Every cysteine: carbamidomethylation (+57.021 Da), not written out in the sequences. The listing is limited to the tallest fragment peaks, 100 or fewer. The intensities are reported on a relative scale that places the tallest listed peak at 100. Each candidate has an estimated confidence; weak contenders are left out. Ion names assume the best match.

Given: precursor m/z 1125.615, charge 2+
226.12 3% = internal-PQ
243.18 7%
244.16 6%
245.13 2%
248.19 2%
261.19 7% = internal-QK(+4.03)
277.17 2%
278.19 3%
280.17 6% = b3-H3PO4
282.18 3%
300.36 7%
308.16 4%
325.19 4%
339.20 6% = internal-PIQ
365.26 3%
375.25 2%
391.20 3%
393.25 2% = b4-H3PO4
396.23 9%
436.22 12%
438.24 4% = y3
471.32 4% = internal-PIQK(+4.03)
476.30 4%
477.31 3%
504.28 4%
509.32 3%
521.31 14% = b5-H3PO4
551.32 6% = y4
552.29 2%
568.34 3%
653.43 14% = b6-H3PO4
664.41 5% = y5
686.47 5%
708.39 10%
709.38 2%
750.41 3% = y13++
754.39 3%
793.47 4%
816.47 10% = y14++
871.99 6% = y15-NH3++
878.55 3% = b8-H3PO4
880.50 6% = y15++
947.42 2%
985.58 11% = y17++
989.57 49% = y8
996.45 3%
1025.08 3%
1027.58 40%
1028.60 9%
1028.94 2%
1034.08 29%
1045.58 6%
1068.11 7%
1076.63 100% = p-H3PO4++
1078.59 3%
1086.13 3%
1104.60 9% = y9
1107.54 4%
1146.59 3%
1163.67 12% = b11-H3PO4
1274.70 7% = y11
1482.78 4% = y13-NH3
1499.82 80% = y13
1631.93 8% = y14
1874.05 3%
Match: IS(+79.97)PIQK(+4.03)PQGLDPVEILQER(+6.02) - almost certain
Modified residues: phosphorylation on S2, a SILAC label on K6 and a heavy SILAC label on R19 | Molecular formula: C90[13C]6H159[2H]4N26O33P | Bonds covered: 10 of 18 | Taxon: Homo sapiens | Precursor neutral mass: 2249.215 Da

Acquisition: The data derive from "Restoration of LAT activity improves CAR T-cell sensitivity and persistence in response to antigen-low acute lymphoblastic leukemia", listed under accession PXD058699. Sample from Homo sapiens. The sample: strain: Jurkat (CD22BBz CAR clone) co-incubated with NALM6; material: cells; time: 15 min co-incubation; extract: phosphopeptides (TiO2 and Fe-NTA enrichment); fraction: high pH fraction 11. Digested with trypsin. Note that the data were acquired on Q Exactive HF-X with HCD fragmentation.